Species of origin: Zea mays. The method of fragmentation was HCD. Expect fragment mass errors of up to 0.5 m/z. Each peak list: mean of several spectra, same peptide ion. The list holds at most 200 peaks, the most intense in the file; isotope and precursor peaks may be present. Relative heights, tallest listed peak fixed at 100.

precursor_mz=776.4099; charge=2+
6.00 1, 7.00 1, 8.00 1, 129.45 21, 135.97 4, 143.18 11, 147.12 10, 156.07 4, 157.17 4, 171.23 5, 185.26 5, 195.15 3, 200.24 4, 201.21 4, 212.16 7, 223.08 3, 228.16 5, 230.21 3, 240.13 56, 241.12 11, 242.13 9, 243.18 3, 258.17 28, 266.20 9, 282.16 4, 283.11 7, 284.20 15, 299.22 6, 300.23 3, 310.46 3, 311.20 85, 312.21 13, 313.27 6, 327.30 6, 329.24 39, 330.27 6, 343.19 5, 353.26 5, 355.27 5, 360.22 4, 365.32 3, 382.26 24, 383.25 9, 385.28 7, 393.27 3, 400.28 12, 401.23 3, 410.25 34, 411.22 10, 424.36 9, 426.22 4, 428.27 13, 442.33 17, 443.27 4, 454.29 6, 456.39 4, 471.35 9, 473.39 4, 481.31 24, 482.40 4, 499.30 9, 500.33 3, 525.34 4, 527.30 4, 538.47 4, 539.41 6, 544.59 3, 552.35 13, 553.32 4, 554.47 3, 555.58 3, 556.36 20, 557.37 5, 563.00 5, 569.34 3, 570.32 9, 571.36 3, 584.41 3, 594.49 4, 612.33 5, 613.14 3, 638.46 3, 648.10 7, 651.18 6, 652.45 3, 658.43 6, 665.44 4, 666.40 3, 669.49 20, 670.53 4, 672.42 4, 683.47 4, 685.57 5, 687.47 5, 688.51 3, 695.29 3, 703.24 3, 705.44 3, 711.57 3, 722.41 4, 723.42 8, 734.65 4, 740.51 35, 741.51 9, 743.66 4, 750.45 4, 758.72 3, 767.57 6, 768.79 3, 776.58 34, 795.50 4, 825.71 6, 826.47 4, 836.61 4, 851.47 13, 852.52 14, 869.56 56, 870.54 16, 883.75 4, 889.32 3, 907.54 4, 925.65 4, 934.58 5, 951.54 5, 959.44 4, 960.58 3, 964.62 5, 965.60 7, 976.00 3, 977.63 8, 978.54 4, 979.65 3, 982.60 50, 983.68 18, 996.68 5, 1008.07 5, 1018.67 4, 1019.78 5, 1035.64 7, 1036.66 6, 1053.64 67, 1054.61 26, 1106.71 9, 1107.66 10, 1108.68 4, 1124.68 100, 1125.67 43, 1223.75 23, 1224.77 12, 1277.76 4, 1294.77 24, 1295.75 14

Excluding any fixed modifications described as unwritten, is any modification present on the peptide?
Negative.

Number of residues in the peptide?
Number of residues: 15.

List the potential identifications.
1) EQAVAAIEALNGTHK (prob. 99%)

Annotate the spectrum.
- y_1, 147.12
- a_2, 230.21
- b_2-18, 240.13
- b_2, 258.17
- y_2-18, 266.20
- y_2, 284.20
- b_3-18, 311.20
- b_3, 329.24
- y_3, 385.28
- a_4, 400.28
- b_4-18, 410.25
- y_4-18, 424.36
- b_4, 428.27
- y_4, 442.33
- y_4 iso1, 443.27
- a_5, 471.35
- b_5-18, 481.31
- b_5, 499.30
- b_5 iso1, 500.33
- b_6-18, 552.35
- y_5, 556.36
- y_5 iso1, 557.37
- b_6, 570.32
- b_6 iso1, 571.36
- y_6-17, 652.45
- b_7-18, 665.44
- y_6, 669.49
- y_6 iso1, 670.53
- b_7, 683.47
- y_7-17, 723.42
- y_7, 740.51
- y_7 iso1, 741.51
- b_8-17, 795.50
- y_8-18, 851.47
- y_8-17, 852.52
- y_8, 869.56
- y_8 iso1, 870.54
- y_9-18, 964.62
- y_9-17, 965.60
- y_9, 982.60
- y_9 iso1, 983.68
- b_10, 996.68
- y_10-18, 1035.64
- y_10, 1053.64
- y_10 iso1, 1054.61
- y_11-18, 1106.71
- y_11-17, 1107.66
- y_11-17 iso1, 1108.68
- y_11, 1124.68
- y_11 iso1, 1125.67
- y_12, 1223.75
- y_12 iso1, 1224.77
- y_13-17, 1277.76
- y_13, 1294.77
- y_13 iso1, 1295.75